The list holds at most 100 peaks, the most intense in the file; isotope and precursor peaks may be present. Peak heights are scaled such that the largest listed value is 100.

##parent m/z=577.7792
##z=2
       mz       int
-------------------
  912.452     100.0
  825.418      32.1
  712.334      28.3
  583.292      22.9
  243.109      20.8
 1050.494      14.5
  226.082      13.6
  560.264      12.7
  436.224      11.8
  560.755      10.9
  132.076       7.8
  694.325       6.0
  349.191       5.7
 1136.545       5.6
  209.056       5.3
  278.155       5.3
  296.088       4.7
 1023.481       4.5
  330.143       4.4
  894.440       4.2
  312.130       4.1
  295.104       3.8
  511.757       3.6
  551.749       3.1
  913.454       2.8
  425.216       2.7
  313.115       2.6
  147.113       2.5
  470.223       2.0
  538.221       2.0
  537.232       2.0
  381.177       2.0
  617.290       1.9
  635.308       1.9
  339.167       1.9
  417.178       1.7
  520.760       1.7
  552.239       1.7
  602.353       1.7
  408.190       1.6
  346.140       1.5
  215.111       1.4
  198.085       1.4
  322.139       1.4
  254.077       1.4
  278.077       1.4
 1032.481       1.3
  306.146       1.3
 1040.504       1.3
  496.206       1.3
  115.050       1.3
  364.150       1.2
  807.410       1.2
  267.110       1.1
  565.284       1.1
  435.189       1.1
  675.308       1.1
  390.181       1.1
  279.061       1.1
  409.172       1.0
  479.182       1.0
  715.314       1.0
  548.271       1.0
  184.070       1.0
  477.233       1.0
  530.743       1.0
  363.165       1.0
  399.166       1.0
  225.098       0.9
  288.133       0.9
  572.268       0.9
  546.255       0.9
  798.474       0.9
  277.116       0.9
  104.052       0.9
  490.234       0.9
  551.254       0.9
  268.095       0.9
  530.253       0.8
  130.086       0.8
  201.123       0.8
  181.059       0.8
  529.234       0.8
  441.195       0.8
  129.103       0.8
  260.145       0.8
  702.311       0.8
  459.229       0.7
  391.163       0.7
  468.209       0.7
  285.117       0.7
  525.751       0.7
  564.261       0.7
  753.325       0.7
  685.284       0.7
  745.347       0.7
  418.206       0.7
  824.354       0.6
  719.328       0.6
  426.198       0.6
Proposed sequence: NQSLEFSAMK (near certain)
Formula: C49H79N13O17S
Monoisotopic mass: 1153.5438 Da
Precursor mass error: +0.1 ppm
Matched intensity: 70%
Bonds covered: 9 of 9
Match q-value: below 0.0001
Measured neutral mass: 1153.544 Da
Order not fixed by the main ion series: none
Peak annotations: 104.05 immonium M; 129.10 y1-H2O; 130.09 y1-NH3; 147.11 y1; 201.12 int. SL; 215.11 a2; 225.10 b2-H2O; 226.08 b2-NH3; 243.11 b2; 260.15 y2-H2O; 277.12 int. EF; 278.16 y2; 288.13 int. FSA-H2O; 306.15 int. FSA; 312.13 b3-H2O; 313.12 b3-NH3; 330.14 b3; 346.14 int. EFS-H2O; 349.19 y3; 364.15 int. EFS; 425.22 b4-H2O; 426.20 b4-NH3; 435.19 int. EFSA; 436.22 y4; 477.23 int. SLEF; 511.76 y9-H2O++; 520.76 y9++; 565.28 y5-H2O; 572.27 b5; 583.29 y5; 694.33 y6-H2O; 702.31 b6-NH3; 712.33 y6; 807.41 y7-H2O; 825.42 y7; 894.44 y8-H2O; 912.45 y8; 913.45 y8 isotope; 1023.48 y9-NH3; 1040.50 y9

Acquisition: Organism: Sus scrofa domesticus. Conditions of this sample: material: spermatozoa. Proteins were proteolysed with trypsin. The instrument in this experiment was TripleTOF 5600.